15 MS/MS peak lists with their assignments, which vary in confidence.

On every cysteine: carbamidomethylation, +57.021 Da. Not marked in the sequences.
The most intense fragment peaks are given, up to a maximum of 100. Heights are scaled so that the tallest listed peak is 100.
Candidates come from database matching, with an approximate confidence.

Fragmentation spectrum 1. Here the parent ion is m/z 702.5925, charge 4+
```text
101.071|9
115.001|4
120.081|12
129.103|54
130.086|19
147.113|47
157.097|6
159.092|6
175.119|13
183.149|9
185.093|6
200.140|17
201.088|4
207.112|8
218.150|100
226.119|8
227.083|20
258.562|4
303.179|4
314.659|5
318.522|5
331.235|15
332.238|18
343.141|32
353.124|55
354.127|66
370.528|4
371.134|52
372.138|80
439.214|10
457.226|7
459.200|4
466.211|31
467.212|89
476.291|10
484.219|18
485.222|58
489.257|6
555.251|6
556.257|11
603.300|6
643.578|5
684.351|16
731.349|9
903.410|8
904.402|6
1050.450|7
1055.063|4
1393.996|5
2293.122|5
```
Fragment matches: {"immonium Q": 101.071, "immonium F": 120.081, "immonium W": 159.092, "y1": 175.119, "a2": 183.149, "y2": 303.179, "y3": 489.257, "y4": 603.300, "y5": 731.349, "y7": 903.410, "y8": 1050.450}
Match: IPSFEEVKPQLTQM(+15.99)LM(+15.99)GDQNWQR
Confidence in the match: probable
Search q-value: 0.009

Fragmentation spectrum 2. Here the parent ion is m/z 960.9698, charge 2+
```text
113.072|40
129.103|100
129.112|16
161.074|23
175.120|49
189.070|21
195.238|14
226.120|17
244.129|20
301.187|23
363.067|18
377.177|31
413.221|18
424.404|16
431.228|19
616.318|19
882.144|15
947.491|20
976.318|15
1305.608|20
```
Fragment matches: {"a2": 161.074, "y1": 175.120, "b2": 189.070, "y3": 377.177, "b6": 616.318, "y9": 947.491, "y12": 1305.608}
Match: GMADKLDKDTAVLADSDR
Confidence in the match: probable
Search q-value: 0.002

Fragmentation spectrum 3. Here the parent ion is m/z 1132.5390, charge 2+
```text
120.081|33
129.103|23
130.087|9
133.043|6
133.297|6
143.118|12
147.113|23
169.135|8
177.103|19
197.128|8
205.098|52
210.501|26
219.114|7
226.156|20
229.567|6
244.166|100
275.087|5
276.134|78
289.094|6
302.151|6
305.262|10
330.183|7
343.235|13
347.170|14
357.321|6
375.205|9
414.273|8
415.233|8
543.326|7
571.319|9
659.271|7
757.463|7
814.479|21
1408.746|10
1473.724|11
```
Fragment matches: {"immonium F": 120.081, "y1-18": 129.103, "y1-17": 130.087, "immonium C(cam)": 133.043, "y1": 147.113, "int PV-28": 169.135, "a2": 177.103, "int PV": 197.128, "b2": 205.098, "int FA": 219.114, "y2-18": 226.156, "y2": 244.166, "b3": 276.134, "y3": 343.235, "b4": 375.205, "y4": 414.273, "int PVFA": 415.233, "int PDEM(+15.99)GI": 659.271, "y7": 757.463, "y8": 814.479, "y14-64": 1408.746}
Match: GFAVAGCEPDEM(+15.99)GIGPVFAVPK
Confidence in the match: probable
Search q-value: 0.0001

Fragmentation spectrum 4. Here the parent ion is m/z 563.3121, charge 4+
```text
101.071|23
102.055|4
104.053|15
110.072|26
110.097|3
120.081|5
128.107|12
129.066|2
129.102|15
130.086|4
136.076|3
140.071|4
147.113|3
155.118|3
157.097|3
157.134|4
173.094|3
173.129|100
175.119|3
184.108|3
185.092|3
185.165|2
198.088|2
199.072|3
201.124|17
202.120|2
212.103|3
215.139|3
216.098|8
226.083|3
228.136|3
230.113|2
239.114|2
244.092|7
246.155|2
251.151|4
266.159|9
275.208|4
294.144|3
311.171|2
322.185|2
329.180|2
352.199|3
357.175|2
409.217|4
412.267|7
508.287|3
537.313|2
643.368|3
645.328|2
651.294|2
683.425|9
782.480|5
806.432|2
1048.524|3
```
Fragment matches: {"immonium Q": 101.071, "immonium E": 102.055, "immonium M": 104.053, "immonium H": 110.072, "y1-18": 129.102, "y1-17": 130.086, "y1": 147.113, "a2": 173.129, "int NT-18": 198.088, "b2": 201.124, "int QT-28": 202.120, "int QT-18": 212.103, "int LT": 215.139, "int NT": 216.098, "int EN-18": 226.083, "int VQ": 228.136, "int QT": 230.113, "int TH": 239.114, "int EN": 244.092, "int HL": 251.151, "int HK": 266.159, "y2": 275.208, "b3-18": 311.171, "b3": 329.180, "int LTH": 352.199, "int LEN": 357.175, "int SAIH": 409.217, "y3": 412.267, "y6": 683.425, "y7": 782.480}
Match: TVQTVLTHLENTMVSAIHKK
Confidence in the match: probable
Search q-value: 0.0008

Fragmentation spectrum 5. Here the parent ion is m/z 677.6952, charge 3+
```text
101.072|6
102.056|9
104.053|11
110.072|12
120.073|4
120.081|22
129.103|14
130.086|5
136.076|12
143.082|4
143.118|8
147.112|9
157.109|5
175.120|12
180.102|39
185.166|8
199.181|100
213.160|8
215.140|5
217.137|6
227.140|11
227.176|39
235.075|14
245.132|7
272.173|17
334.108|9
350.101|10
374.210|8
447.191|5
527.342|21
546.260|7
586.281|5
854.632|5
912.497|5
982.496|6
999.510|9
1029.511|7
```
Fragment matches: {"immonium Q": 101.072, "immonium M": 104.053, "y1-18": 157.109, "y1": 175.120, "int LV-28": 185.166, "a2": 199.181, "int LV": 213.160, "int ML-28": 217.137, "b2": 227.176, "int M(+15.99)S": 235.075, "int ML": 245.132, "y2": 272.173, "int SDM": 334.108, "int M(+15.99)SD": 350.101, "b3": 374.210, "int SDML": 447.191, "y4": 527.342}
Match: LLM(+15.99)SDMLVLATGQDVRPR
Confidence in the match: likely
Other candidates: LLMSDM(+15.99)LVLATGQDVRPR (unlikely)
The fragments leave the site open.

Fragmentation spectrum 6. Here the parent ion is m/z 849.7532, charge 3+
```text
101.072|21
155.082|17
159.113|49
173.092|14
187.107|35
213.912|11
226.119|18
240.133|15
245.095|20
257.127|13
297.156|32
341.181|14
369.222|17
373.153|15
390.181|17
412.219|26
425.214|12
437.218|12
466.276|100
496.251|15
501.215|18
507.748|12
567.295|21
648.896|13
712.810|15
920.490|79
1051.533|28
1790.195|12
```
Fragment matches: {"immonium Q": 101.072, "int AT-18": 155.082, "a2": 159.113, "int AT": 173.092, "b2": 187.107, "int PQ": 226.119, "b3-18": 240.133, "int PM(+15.99)": 245.095, "int PAQ": 297.156, "b4-18": 341.181, "y3": 369.222, "int PM(+15.99)Q": 373.153, "y7^2+": 412.219, "int PAQQ": 425.214, "y4": 466.276, "int PAQQA": 496.251, "y8": 920.490, "y9": 1051.533}
Match: SVATAPAQQAAPM(+15.99)QQMPQQTPPPR
Confidence in the match: probable
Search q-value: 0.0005

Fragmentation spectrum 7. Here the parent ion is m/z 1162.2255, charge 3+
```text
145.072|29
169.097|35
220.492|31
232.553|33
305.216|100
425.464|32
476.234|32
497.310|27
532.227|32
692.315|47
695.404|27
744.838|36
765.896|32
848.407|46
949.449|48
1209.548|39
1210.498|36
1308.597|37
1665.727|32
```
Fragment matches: {"y4": 476.234, "y10-17^2+": 532.227, "y6": 692.315, "y8": 848.407, "y9": 949.449, "y11": 1209.548, "y12": 1308.597, "y15": 1665.727}
Match: LAEGDIHTRDDLAELAVDELVEMTGVSEEEAK
Confidence in the match: possible

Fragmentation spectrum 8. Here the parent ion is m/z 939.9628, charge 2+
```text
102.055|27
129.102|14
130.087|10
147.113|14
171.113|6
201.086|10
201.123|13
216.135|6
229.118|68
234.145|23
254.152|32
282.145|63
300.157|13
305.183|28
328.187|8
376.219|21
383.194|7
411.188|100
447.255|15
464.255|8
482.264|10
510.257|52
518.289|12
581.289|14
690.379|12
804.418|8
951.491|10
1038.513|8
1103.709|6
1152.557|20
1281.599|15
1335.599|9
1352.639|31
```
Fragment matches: {"immonium E": 102.055, "y1-18": 129.102, "y1-17": 130.087, "y1": 147.113, "int AV": 171.113, "int AE": 201.086, "int VE-28": 201.123, "y2-18": 216.135, "int VE": 229.118, "y2": 234.145, "b3-17": 282.145, "int AVE": 300.157, "y3": 305.183, "int VEV": 328.187, "y4": 376.219, "b4-17": 411.188, "y5": 447.255, "b5-17": 510.257, "y6": 518.289, "b6-17": 581.289, "y8": 690.379, "y9": 804.418, "y10": 951.491, "y11": 1038.513, "y12": 1152.557, "y13": 1281.599, "y14-17": 1335.599, "y14": 1352.639}
Match: QAVEVAENSFNTAAAAASK
Confidence in the match: confident
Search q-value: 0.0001

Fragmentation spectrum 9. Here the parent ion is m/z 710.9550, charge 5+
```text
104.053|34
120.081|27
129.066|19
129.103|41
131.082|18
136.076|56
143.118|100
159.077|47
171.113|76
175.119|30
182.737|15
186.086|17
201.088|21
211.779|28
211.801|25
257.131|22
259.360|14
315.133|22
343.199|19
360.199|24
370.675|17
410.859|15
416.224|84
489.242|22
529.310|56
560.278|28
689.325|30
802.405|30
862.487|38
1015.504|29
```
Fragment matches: {"immonium M": 104.053, "int AG": 129.066, "int SA-28": 131.082, "a2": 143.118, "int SA": 159.077, "b2": 171.113, "y1": 175.119, "int AN": 186.086, "int AE": 201.088, "y4": 416.224, "y5": 529.310, "y8": 862.487}
Match: AVMLAANAIM(+15.99)AGDAEIVVAGGQENM(+15.99)SAAPHVLPGSR
Confidence in the match: unlikely
Other candidates: AVM(+15.99)LAANAIMAGDAEIVVAGGQENM(+15.99)SAAPHVLPGSR (unlikely); AVM(+15.99)LAANAIM(+15.99)AGDAEIVVAGGQENMSAAPHVLPGSR (unlikely)
The fragments leave the site open.

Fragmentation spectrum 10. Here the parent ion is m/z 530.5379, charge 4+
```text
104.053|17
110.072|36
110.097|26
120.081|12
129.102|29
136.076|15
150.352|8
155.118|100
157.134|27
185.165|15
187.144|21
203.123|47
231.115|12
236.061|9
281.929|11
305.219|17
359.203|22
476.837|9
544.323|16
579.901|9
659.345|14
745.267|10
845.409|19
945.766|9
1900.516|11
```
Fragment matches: no assignments
Match: no peptide assigned

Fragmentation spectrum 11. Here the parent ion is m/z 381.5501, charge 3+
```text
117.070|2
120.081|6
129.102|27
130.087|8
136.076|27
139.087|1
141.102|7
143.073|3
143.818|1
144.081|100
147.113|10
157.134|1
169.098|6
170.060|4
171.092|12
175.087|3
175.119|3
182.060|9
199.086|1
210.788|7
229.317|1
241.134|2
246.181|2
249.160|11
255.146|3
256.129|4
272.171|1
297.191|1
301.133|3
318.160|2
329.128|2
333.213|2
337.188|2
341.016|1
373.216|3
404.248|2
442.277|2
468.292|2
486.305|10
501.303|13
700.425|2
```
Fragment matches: no assignments
Match: no confident match

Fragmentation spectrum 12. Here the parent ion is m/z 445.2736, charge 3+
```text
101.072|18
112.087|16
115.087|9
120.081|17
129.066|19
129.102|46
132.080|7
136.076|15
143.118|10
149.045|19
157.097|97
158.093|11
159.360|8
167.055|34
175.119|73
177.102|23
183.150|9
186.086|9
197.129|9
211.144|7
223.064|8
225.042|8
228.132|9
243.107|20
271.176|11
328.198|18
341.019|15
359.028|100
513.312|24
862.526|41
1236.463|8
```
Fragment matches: {"int GA-28": 101.072, "immonium R-17": 112.087, "int GA": 129.066, "a2": 129.102, "b2": 157.097, "y1-17": 158.093, "y1": 175.119, "int LP-28": 183.150, "int GAG": 186.086, "int LP": 211.144, "b3": 228.132, "int GAGG": 243.107, "y5": 513.312, "y8-17": 862.526}
Match: VGAGGLPLRPGIAR
Confidence in the match: likely

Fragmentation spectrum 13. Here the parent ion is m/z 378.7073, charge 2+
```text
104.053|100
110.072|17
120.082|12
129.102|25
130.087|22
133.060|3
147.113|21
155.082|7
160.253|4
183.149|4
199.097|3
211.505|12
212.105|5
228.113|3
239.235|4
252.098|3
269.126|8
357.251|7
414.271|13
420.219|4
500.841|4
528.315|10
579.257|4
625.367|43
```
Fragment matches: {"immonium M": 104.053, "y1-18": 129.102, "y1-17": 130.087, "y1": 147.113, "int GP": 155.082, "int PN": 212.105, "int PNG": 269.126, "y3": 357.251, "y4": 414.271, "y5": 528.315, "y6": 625.367}
Match: MPNGPLK
Confidence in the match: probable
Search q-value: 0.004

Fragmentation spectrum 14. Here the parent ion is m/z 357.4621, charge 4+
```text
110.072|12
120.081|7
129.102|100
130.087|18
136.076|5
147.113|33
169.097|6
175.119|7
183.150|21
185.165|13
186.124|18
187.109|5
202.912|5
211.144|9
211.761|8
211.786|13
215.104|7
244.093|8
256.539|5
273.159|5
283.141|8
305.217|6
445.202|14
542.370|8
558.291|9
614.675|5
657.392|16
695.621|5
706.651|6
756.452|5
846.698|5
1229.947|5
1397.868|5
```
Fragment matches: no assignments
Match: no peptide assigned

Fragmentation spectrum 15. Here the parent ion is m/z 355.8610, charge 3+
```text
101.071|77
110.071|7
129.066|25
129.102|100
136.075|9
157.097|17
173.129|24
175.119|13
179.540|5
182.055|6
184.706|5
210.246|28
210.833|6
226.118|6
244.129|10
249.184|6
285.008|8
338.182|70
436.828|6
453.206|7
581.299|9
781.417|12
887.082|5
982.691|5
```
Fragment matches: {"a2": 101.071, "b2": 129.066, "int GV-28": 129.102, "immonium Y": 136.075, "int GV": 157.097, "y1": 175.119, "int KD": 244.129, "y2": 338.182, "y3": 453.206, "y4": 581.299, "y6": 781.417}
Match: GAGVSIKDYR
Confidence in the match: confident
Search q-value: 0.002

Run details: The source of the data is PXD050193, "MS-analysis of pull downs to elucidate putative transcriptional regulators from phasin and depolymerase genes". Sample: Cupriavidus necator H16. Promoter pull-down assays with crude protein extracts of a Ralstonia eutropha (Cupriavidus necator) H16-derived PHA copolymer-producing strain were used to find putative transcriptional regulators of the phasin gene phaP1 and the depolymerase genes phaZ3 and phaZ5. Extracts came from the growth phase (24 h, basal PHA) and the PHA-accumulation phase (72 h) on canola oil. The protease here was trypsin. Spectra from Q Exactive HF. These are deconvoluted peaks, so an ion of higher charge, the precursor included, can appear at its 1+ m/z.